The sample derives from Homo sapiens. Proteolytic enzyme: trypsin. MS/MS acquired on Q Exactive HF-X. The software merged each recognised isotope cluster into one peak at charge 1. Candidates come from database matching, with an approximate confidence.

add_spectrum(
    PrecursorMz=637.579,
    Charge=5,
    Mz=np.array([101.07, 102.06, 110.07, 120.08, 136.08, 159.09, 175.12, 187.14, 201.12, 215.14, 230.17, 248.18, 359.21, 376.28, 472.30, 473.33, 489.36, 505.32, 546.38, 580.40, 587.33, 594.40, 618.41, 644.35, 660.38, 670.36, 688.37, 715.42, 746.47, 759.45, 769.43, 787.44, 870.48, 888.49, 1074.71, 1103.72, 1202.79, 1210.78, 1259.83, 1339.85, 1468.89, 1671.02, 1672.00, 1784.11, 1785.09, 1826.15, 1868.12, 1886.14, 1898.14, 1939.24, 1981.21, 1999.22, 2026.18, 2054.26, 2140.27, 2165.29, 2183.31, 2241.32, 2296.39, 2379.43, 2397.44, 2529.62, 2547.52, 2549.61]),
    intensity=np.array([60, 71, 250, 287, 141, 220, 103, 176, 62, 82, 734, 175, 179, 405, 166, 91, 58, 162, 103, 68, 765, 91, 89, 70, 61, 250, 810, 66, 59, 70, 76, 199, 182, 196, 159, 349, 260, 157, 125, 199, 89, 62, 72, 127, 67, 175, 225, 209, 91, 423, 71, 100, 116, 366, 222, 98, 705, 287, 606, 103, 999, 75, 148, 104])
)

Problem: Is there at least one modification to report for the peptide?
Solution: Yes. Reportable: a TMT 6/10/11-plex tag on the N-terminus, a TMT 6/10/11-plex tag on K11, a TMT 6/10/11-plex tag on K15 and a TMT 6/10/11-plex tag on K19.

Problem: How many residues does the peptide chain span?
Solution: A total of 19 residues.

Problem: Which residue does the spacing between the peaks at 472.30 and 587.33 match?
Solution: The gap comes to 115.03. The residue that fits is aspartate (D), residue mass 115.03.

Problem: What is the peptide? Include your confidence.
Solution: [TMT6plex]-ELDTVTLEDIK[TMT6plex]EHVK[TMT6plex]QLEK[TMT6plex]
P(correct): 99%

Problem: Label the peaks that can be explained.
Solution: 376.28 y1 | 505.32 y2 | 618.41 y3 | 746.47 y4 | 1103.72 y5 | 1202.79 y6 | 1339.85 y7 | 1468.89 y8 | 1826.15 y9 | 1939.24 y10 | 2054.26 y11 | 2183.31 y12 | 2296.39 y13 | 2397.44 y14 | 359.21 b1 | 472.30 b2 | 587.33 b3 | 688.37 b4 | 787.44 b5 | 888.49 b6 | 2165.29 y12-H2O | 2379.43 y14-H2O | 670.36 b4-H2O | 769.43 b5-H2O | 870.48 b6-H2O | 660.38 a4 | 759.45 a5 | 187.14 int(TL-CO) | 201.12 int(TV) | 215.14 int(TL) | 715.42 int(EDIK[TMT6plex]) | 101.07 immonium Q | 102.06 immonium E | 110.07 immonium H | 230.17 intact tag